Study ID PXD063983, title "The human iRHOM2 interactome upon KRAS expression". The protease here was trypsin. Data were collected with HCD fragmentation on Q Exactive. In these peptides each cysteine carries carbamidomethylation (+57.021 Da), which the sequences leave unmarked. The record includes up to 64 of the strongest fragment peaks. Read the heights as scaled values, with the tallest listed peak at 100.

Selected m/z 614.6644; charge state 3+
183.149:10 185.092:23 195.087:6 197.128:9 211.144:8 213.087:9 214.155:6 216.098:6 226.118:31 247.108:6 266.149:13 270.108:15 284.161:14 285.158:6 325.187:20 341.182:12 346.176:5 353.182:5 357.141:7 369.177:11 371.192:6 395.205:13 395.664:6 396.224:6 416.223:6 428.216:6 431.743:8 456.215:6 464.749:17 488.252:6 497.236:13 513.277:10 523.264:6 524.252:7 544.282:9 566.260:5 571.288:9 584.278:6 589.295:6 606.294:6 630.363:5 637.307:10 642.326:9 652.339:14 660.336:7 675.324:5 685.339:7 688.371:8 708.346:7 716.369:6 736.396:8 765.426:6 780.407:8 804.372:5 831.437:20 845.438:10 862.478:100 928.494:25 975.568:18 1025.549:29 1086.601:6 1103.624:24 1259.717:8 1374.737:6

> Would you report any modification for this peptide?
No.

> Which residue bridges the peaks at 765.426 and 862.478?
Between the peaks lies a gap of 97.052, matching proline (P), for which the residue mass is 97.053.

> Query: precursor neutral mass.
1840.971 Da, obtained as 3 × (m/z − 1.00728).

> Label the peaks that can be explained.
m/z 395.205: y3 +YGR
m/z 524.252: y4 +E
m/z 652.339: y5 +K
m/z 765.426: y6 +L
m/z 862.478: y7 +P
m/z 431.743: y7++
m/z 975.568: y8 +I
m/z 1103.624: y9 +Q
m/z 1259.717: y11 +GV
m/z 630.363: y11++
m/z 1374.737: y12 +D
m/z 736.396: y13++ +P
m/z 185.092: b2 +SP
m/z 284.161: b3 +V
m/z 371.192: b4 +S
m/z 1086.601: y9-NH3
m/z 266.149: b3-H2O
m/z 353.182: b4-H2O
m/z 183.149: internal-IP-CO
m/z 197.128: internal-PV
m/z 211.144: internal-IP
m/z 213.087: internal-PD
m/z 270.108: internal-PDG
m/z 285.158: internal-GVQ
m/z 357.141: internal-SPDG
m/z 369.177: internal-PDGV
m/z 497.236: internal-PDGVQ
m/z 688.371: internal-PLKEYG

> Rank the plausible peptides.
  SPVSPDGVQIPLKEYGR - 99%

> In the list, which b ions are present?
b2, b3 and b4.

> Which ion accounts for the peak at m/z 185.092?
m/z 185.092 represents b2, namely the first 2 residues (SP), charge 1+.

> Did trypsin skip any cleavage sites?
1 skipped, after K13.